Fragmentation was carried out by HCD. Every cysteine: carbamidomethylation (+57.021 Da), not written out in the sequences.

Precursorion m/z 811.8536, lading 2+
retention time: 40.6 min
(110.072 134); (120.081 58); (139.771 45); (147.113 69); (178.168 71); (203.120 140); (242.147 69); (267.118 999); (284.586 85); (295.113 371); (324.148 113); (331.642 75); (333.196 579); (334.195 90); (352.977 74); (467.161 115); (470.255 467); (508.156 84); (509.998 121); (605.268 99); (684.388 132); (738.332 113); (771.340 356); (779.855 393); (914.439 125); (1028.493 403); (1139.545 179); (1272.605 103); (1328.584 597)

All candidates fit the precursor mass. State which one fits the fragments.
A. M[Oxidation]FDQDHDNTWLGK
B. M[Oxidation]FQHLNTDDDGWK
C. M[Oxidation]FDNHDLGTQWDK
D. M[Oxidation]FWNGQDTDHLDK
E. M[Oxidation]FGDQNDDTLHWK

M[Oxidation]FGDQNDDTLHWK, candidate E.

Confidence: very strong, 99%
Identified fragments: y1 (147.113) | y2 (333.196) | y3 (470.255) | y5 (684.388) | y7 (914.439) | y8 (1028.493) | y11 (1328.584) | y12^2 (738.332) | b2 (295.113) | b4 (467.161) | a2 (267.118) | precursor-64^2 (779.855) | int. HW (324.148) | imm(H) (110.072) | imm(F) (120.081)